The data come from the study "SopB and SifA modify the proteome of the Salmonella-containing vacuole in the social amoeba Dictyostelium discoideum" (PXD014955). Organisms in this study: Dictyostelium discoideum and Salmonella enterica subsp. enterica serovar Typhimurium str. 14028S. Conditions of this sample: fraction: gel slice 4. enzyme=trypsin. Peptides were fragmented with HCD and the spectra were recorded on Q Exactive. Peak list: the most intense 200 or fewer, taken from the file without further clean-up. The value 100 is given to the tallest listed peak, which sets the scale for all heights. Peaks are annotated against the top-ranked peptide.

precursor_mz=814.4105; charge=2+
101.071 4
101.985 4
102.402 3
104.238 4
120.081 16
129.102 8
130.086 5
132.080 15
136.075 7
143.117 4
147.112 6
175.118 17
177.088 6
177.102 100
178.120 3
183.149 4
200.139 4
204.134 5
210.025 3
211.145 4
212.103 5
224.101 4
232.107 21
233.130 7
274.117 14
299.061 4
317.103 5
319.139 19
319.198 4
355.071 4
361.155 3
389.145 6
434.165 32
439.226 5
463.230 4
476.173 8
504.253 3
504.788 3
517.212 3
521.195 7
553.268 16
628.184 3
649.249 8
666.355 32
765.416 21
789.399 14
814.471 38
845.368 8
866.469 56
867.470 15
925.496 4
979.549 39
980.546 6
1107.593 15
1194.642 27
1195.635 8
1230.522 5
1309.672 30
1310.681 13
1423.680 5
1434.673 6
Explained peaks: 177.102 [a1]; 866.469 [y7]; 979.549 [y8]; 434.165 [b3]; 666.355 [y5]; 1309.672 [y11]; 1194.642 [y10]; 765.416 [y6]; 319.139 [b2]; 175.118 [y1]; 120.081 [imm. F]; 553.268 [y4]; 867.470 [y7 13C]; 1107.593 [y9]; 1310.681 [y11 13C]; 845.368 [b7-18]; 649.249 [b5]; 521.195 [b4]; 136.075 [imm. Y]; 980.546 [y8 13C]; 439.226 [y3]; 101.071 [imm. Q]
Likeliest peptide: (cam)-FNDSQITVLNYTR, moderate